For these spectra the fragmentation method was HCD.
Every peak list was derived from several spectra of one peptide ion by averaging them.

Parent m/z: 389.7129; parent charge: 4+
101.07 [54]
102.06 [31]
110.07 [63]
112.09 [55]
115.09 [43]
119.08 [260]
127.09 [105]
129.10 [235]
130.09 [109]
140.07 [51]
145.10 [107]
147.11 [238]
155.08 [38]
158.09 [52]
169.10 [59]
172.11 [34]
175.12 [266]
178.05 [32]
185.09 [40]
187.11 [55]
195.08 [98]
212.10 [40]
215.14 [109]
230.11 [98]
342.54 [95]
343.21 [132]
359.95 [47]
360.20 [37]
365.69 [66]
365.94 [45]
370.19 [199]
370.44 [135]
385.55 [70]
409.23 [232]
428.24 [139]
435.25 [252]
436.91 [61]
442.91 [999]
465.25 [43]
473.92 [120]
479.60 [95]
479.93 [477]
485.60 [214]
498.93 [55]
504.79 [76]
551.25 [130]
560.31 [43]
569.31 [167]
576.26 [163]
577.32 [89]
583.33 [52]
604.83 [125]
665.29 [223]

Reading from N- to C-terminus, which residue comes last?
Arginine (R).

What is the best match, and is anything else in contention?
TQTAERPATTRPAR [99%]

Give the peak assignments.
101.07: imm(Q), 102.06: imm(E), 112.09: imm(R-NH3), 158.09: y1-NH3, 169.10: int PA, 172.11: y3^2, 175.12: y1, 212.10: b2-H2O, 230.11: b2, 342.54: y9^3, 343.21: y3, 385.55: y10^3, 409.23: y11^3, 435.25: y8^2, 442.91: y12^3, 485.60: y13^3, 504.79: y9-NH3^2, 569.31: y10-NH3^2, 583.33: y5-NH3, 604.83: y11-NH3^2

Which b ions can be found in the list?
b2.

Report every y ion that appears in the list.
y1, y3, y8, y9, y10, y11, y12 and y13.

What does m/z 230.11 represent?
m/z 230.11, ion b2, the first 2 residues (TQ), charge 1+.

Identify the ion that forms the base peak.
The ion y12^3 gives the peak at m/z 442.91; it corresponds to the last 12 residues (TAERPATTRPAR), charge 3+.